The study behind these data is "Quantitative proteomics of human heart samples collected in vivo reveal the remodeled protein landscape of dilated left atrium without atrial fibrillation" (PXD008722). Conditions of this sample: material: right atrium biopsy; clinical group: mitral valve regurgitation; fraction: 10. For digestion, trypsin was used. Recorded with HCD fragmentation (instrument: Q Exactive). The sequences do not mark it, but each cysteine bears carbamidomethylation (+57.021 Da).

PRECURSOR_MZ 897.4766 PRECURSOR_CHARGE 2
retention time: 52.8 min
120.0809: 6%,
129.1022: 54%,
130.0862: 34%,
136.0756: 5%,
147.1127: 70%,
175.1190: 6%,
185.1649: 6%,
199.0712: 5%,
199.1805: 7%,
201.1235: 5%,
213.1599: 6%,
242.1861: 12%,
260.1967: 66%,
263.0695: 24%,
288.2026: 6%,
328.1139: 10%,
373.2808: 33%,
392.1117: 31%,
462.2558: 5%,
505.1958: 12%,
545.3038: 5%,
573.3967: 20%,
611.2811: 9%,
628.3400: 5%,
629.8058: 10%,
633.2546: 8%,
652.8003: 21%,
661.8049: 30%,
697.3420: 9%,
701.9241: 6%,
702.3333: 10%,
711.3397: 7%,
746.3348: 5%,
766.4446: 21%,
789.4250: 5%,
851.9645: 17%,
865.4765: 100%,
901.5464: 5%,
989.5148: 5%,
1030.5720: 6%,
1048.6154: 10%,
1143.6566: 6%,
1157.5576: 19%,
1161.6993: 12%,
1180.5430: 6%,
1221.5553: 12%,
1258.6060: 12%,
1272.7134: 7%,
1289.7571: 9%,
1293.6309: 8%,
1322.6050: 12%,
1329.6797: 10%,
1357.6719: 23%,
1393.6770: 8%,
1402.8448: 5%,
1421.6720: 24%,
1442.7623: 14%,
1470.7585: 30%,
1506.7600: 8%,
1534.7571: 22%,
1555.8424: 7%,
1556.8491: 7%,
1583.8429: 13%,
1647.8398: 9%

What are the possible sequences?
M[+15.9949]DELQLFRGDTVLLK (0.99)

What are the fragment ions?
[(120.0809, "immonium F"), (129.1022, "y(1)-18"), (130.0862, "y(1)-17"), (147.1127, "y(1)"), (185.1649, "internal-VL-28"), (199.0712, "b(2)-64"), (201.1235, "internal-TV"), (213.1599, "internal-VL"), (242.1861, "y(2)-18"), (260.1967, "y(2)"), (263.0695, "b(2)"), (328.1139, "b(3)-64"), (373.2808, "y(3)"), (392.1117, "b(3)"), (505.1958, "b(4)"), (573.3967, "y(5)"), (611.2811, "b(10)^2+"), (633.2546, "b(5)"), (652.8003, "b(11)-18^2+"), (661.8049, "b(11)^2+"), (701.9241, "y(12)^2+"), (702.3333, "b(12)-18^2+"), (711.3397, "b(12)^2+"), (746.3348, "b(6)"), (766.4446, "y(13)^2+"), (865.4765, "p-64^2+"), (901.5464, "y(8)"), (1048.6154, "y(9)"), (1157.5576, "b(10)-64"), (1161.6993, "y(10)"), (1221.5553, "b(10)"), (1258.6060, "b(11)-64"), (1289.7571, "y(11)"), (1322.6050, "b(11)"), (1357.6719, "b(12)-64"), (1393.6770, "a(12)"), (1402.8448, "y(12)"), (1421.6720, "b(12)"), (1470.7585, "b(13)-64"), (1506.7600, "a(13)"), (1534.7571, "b(13)"), (1583.8429, "b(14)-64"), (1647.8398, "b(14)")]